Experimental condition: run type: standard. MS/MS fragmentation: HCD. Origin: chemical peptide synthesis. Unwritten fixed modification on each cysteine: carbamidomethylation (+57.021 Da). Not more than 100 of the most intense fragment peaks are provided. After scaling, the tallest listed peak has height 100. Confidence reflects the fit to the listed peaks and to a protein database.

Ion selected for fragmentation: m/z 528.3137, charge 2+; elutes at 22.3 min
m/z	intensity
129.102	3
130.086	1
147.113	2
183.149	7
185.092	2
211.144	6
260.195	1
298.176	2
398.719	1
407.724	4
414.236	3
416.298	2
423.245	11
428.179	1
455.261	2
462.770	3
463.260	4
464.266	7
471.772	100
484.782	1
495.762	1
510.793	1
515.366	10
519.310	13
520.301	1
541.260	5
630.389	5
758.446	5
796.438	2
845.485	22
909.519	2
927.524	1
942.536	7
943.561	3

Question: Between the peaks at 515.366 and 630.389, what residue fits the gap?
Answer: Subtraction gives 115.023, which matches the residue mass of aspartate (D) (115.027).

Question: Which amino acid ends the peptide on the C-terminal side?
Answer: It is lysine (K).

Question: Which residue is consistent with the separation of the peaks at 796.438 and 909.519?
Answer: A difference of 113.081 is observed; it matches leucine or isoleucine (L/I), residue mass 113.084.

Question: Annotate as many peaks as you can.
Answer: y1 = 147.11; y2 = 260.20; y3 = 416.30; y4 = 515.37; y5 = 630.39; y6 = 758.45; y7 = 845.49; y7++ = 423.25; y8 = 942.54; y8++ = 471.77; b2 = 211.14; b3 = 298.18; b5 = 541.26; b7 = 796.44; b7++ = 398.72; b8 = 909.52; b8++ = 455.26; y1-H2O = 129.10; y1-NH3 = 130.09; y7-H2O++ = 414.24; y8-H2O++ = 462.77; y8-NH3++ = 463.26; a2 = 183.15; precursor-H2O++ = 519.31; internal PS = 185.09; internal PSQD = 428.18

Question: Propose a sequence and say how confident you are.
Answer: LPSQDVRLK (0.99)

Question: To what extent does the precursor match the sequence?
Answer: m/z calculated: 528.3140. Resulting error: -0.6 ppm.

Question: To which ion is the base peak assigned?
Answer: The ion observed at m/z 471.772 is y8++. It represents the last 8 residues (PSQDVRLK), charge 2+.

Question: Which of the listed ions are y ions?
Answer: y1, y2, y3, y4, y5, y6, y7 and y8.

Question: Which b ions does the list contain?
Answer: b2, b3, b5, b7 and b8.